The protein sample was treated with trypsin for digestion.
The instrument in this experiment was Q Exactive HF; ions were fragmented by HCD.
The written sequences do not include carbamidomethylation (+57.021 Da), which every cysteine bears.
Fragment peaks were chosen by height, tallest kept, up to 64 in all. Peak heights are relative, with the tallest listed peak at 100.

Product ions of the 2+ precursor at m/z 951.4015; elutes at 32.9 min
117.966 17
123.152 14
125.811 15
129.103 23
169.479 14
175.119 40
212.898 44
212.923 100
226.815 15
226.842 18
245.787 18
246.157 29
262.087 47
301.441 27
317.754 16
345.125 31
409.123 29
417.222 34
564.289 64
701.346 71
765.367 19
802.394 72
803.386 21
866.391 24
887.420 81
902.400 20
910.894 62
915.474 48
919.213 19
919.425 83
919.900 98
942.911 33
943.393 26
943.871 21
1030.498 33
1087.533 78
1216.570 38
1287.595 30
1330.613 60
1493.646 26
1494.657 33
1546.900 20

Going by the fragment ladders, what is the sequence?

Taking the precursor at m/z 951.4015 with its charge of 2+, we get a neutral mass of 1900.788 Da.

y ladder, read from the C-terminal end, beginning with water plus a proton (19.018):
y1 175.119: +156.101 = R
y3 417.222: +242.103 = maybe N + Q; order not shown
y4 564.289: +147.067 = F
y5 701.346: +137.057 = H
y6 802.394: +101.048 = T
y7 915.474: +113.080 = L/I
y8 1030.498: +115.024 = D
y9 1087.533: +57.035 = G
y10 1216.570: +129.037 = E
y11 1330.613: +114.043 = N
Last y -> MH+ (whole peptide): 571.18 = a gap of unknown composition

We read the b series from the N-terminus, starting from a proton (1.007):
b2 262.087: +261.080 = maybe C(+57.02) + T, or M(+15.99) + N; order not shown
b3 409.123: +147.036 = M(+15.99)

From b 409.123, y 1330.613 and the neutral mass: 163.07 = Y

That gives <gap 261.080>M(ox)YNEGDLTHF<gap 242.103>R; these steps do not settle the rest. I and L are not distinguished.

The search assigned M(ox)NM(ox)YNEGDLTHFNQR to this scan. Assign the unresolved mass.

261.080 Da is M(ox)N, whose residues add up to 261.078.
242.103 Da is NQ, whose residues add up to 242.102.
The peptide's calculated mass is 1900.783 Da.

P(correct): 99%
Peak identities: y1 at 175.119 | b2 at 262.087 | b3-CH4SO at 345.125 | b3 at 409.123 | y3 at 417.222 | y4 at 564.289 | y5 at 701.346 | y6 at 802.394 | y7 at 915.474 | y8 at 1030.498 | y9 at 1087.533 | y10 at 1216.570 | y11 at 1330.613